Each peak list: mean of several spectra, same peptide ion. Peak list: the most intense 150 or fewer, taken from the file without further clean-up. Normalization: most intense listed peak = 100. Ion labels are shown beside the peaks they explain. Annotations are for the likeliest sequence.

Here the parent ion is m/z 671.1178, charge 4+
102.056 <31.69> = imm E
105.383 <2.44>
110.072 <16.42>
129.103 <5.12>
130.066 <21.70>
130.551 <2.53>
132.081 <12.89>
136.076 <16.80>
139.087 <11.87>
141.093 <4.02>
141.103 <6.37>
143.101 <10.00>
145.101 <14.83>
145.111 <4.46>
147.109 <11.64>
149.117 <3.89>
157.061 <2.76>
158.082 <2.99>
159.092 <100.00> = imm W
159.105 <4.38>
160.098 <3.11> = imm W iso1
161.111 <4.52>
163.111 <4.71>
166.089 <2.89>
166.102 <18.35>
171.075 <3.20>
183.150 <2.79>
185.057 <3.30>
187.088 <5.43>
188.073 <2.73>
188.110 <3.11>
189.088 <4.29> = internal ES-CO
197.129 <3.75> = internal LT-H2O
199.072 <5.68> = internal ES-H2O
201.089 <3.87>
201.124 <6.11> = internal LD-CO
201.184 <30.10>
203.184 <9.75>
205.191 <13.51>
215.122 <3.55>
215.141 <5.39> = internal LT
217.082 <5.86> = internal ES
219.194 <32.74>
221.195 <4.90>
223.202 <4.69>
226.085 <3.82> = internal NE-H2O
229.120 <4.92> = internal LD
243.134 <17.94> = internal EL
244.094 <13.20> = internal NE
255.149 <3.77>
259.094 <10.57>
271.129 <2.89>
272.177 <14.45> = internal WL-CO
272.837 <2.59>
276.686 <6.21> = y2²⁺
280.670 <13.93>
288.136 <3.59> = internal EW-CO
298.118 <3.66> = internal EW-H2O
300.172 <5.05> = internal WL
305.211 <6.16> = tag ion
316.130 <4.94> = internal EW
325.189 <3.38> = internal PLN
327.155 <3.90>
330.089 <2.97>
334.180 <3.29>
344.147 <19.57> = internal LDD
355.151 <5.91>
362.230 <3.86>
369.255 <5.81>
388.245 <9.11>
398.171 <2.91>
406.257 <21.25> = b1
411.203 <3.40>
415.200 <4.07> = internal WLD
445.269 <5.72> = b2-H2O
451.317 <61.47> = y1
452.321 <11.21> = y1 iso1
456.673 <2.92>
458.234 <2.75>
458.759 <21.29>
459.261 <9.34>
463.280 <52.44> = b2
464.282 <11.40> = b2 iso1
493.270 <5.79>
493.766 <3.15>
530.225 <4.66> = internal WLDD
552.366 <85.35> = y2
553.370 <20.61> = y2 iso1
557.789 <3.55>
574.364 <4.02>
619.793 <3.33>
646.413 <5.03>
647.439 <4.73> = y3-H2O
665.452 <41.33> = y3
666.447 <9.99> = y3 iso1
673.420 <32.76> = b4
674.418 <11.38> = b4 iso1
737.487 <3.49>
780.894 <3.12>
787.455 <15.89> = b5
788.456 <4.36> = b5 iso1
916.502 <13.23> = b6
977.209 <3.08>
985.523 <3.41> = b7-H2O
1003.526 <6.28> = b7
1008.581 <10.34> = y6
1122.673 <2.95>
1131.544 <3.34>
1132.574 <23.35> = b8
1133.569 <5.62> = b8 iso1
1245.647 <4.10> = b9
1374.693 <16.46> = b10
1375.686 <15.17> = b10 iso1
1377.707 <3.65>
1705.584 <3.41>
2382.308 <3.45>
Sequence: [iTRAQ8plex]-TGPLNESELEWLDDILTK[iTRAQ8plex]
Posterior probability: 99%
Modifications: an iTRAQ 8-plex tag on the N-terminus and an iTRAQ 8-plex tag on K18 | Formula: C106[13C]14H193N27[15N]2O39 | Theoretical neutral mass: 2680.4421 Da | From protein: Uncharacterized protein YecA (yecA, P0AD05) | Position in protein: 3-20 | Organism: Escherichia coli | Residues the ladder does not order: P3-L4, W11-L12, D13-I15

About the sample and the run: Sample: Escherichia coli. Acquired with HCD fragmentation.